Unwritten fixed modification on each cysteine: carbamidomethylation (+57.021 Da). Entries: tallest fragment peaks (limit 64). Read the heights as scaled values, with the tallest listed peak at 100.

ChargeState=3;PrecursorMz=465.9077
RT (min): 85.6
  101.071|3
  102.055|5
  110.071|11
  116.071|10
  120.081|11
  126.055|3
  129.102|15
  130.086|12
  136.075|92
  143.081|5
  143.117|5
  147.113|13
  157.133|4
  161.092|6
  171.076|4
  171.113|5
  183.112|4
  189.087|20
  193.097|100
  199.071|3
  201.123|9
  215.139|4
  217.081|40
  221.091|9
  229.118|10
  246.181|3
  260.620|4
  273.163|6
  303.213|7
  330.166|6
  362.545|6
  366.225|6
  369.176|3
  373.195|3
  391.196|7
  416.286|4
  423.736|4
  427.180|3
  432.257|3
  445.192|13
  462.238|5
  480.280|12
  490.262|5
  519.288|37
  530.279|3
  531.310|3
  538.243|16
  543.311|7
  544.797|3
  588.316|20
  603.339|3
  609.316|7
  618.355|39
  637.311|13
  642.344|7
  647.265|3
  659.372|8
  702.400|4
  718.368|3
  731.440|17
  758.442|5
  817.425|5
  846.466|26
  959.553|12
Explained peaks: 147.113 (y1 +K), 303.213 (y2 +R), 432.257 (y3 +E), 519.288 (y4 +S), 618.355 (y5 +V), 731.440 (y6 +I), 366.225 (y6 2+), 846.466 (y7 +D), 423.736 (y7 2+), 959.553 (y8 +L), 480.280 (y8 2+), 544.797 (y9 2+ +E), 588.316 (y10 2+ +S), 221.091 (b2 +GY), 129.102 (y1-H2O), 130.086 (y1-NH3), 647.265 (b6-H2O), 193.097 (a2), 189.087 (int SE-CO), 199.071 (int SE-H2O), 201.123 (int LD-CO), 217.081 (int SE), 229.118 (int LD), 330.166 (int SEL), 445.192 (int SELD), 102.055 (E immonium), 136.075 (Y immonium)
Peptide matches:
1. GYSELDIVSERK (0.99)
Calculated monoisotopic mass: 1394.7042 Da | Cleavages seen: 10 of 11 | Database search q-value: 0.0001 | Species: Homo sapiens
Further peaks fit a co-eluting peptide: RFSM[Oxidation]VVQDGIVK (3+, m/z 465.59): 246.181 (y2), 416.286 (y4), 531.310 (y5), 538.243 (b4), 637.311 (b5), 659.372 (y6), 758.442 (y7)

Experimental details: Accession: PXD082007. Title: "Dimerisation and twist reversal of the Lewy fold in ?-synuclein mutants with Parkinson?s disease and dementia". The sample is from Homo sapiens. Sample conditions: material: brain; extract: sarkosyl-insoluble fraction; method: label-free LC-MS/MS, Q Exactive Plus. Cleaved with trypsin. Peptide fragmentation: HCD.